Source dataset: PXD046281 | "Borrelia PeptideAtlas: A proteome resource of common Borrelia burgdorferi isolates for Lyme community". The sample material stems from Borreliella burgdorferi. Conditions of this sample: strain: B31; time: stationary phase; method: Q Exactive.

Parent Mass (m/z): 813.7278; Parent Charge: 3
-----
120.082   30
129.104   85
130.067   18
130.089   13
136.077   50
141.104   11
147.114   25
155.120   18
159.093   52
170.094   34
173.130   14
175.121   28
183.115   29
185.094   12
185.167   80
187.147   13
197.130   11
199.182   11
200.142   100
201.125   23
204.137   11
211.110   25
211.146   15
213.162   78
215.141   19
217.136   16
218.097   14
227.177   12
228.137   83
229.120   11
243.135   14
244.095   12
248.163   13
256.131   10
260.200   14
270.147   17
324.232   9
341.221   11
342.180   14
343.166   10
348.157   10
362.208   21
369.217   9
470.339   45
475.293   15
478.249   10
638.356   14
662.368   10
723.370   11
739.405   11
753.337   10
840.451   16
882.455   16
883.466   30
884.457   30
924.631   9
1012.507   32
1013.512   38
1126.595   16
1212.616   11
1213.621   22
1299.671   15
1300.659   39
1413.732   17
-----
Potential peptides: none found
Measured neutral mass: 2438.162 Da